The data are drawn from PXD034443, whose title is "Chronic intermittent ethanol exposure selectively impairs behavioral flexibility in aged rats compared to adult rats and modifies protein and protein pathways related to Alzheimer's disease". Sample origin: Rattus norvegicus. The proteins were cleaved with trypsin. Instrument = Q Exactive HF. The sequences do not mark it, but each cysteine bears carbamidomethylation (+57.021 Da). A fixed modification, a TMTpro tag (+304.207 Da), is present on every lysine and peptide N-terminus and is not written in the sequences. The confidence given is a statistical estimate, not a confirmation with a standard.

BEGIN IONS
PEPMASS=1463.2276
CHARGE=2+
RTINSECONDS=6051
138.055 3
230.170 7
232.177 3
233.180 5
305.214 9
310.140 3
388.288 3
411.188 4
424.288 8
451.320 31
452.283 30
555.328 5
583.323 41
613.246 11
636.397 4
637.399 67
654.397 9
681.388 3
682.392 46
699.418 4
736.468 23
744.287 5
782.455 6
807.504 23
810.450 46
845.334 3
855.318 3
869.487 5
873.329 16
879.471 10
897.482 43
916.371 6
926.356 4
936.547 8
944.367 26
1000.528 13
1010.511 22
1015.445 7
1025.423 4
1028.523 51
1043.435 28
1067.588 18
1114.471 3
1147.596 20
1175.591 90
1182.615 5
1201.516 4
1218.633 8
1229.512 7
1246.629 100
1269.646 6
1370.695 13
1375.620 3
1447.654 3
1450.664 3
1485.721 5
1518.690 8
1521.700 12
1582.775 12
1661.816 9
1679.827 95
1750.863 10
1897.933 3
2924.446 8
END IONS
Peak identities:
| m/z | ion |
|---|---|
| 1246.63 | b8 |
| 1679.83 | y12 |
| 1175.59 | b7 |
| 637.40 | y2 |
| 1028.52 | b6 |
| 682.39 | b3 |
| 810.45 | b4 |
| 897.48 | b5 |
| 583.32 | b2 |
| 451.32 | y1 |
| 452.28 | b1 |
| 736.47 | y3 |
| 807.50 | y4 |
| 1010.51 | b6-18 |
| 1147.60 | a7 |
| 1067.59 | y6 |
| 1000.53 | a6 |
| 1370.70 | y9 |
| 1582.78 | y11 |
| 613.25 | internal-PPDTSD |
| 1750.86 | y13 |
| 879.47 | b5-18 |
| 654.40 | a3 |
| 305.21 | tag ion |
| 1661.82 | y12-18 |
| 936.55 | y5 |
| 1218.63 | a8 |
| 424.29 | a1 |
| 782.46 | a4 |
| 1269.65 | y8 |
| 869.49 | a5 |
| 1485.72 | y10 |
| 1182.62 | y7 |
| 555.33 | a2 |
| 411.19 | internal-PPDT |
| 1897.93 | y14 |
| 310.14 | internal-PPD |
Match: FMVQSMFAPPDTSDMEAVWK
Match probability: 99%
Formula: C120[13C]14H203N25[15N]4O37S3; Share of listed intensity explained: 83%; Backbone bonds with an ion: 19 of 19; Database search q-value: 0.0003; From protein: Vesicle-associated membrane protein-associated protein B (Vapb, Q9Z269); Organism: Rattus norvegicus; Observed mass: 2924.441 Da